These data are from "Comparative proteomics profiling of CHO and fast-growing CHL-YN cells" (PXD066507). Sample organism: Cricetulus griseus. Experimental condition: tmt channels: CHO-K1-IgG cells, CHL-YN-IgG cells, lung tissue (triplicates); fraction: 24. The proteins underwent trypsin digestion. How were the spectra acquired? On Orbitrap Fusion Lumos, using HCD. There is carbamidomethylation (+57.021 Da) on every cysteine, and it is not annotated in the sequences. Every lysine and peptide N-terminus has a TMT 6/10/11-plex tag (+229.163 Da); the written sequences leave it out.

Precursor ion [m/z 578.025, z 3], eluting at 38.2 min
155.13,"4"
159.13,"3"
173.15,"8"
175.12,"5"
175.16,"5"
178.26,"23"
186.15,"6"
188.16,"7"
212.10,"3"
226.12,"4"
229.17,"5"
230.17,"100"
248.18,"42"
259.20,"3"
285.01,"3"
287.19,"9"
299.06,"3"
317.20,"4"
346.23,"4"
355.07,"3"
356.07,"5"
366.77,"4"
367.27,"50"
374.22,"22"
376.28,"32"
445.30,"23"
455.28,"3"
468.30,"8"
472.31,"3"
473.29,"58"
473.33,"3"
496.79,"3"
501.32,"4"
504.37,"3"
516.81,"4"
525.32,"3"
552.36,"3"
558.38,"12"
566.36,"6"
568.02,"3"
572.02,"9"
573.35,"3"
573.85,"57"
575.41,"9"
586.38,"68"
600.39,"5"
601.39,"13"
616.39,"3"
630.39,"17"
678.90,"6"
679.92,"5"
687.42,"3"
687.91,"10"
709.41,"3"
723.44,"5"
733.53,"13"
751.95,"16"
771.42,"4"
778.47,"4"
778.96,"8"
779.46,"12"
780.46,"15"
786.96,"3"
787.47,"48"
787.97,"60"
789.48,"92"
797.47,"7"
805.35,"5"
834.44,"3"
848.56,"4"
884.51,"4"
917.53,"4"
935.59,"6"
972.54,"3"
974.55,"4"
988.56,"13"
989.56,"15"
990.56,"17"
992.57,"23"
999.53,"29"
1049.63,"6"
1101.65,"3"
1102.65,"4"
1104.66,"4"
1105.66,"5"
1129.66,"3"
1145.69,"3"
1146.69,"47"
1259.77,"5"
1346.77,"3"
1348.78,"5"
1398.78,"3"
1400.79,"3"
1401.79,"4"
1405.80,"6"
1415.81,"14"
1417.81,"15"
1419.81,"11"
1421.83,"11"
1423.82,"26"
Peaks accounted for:
ion	m/z
y_1 +K	376.28
y_2 +K	733.53
y_2 2+	367.27
y_3 +D	848.56
y_4 +S	935.59
y_4 2+	468.30
y_5 +N	1049.63
y_5 2+	525.32
y_6 +P	1146.69
y_6 2+	573.85
y_7 +L	1259.77
y_7 2+	630.39
y_8 2+ +V	679.92
y_9 2+ +S	723.44
b_1 +G	287.19
b_2 +S	374.22
b_3 +V	473.29
b_4 +L	586.38
b_6 +PN	797.47
b_7 +S	884.51
b_8 +D	999.53
b_9 2+ +K	678.90
y_5-NH3 2+	516.81
y_6-NH3	1129.66
b_3-H2O	455.28
b_6-H2O	779.46
a_1	259.20
a_2	346.23
a_3	445.30
a_4	558.38
precursor-H2O 3+	572.02
int. PN	212.10
int. PNSDK	771.42
intact tag	230.17
Peptide matches:
#1 GSVLPNSDKK - 0.99
Modified residues: only the fixed ones | Chemical formula: C68[13C]12H137N16[15N]3O22 | Bonds covered: 9 of 9 | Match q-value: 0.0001 | Source protein: Sterol carrier protein 2 (Scp2, G3GW11) | Organism: Cricetulus griseus
Likely co-fragmented peptide: SALVSSKPQK [z=3] - b_3 501.32, b_4 600.39, y_3 601.39, b_5 687.42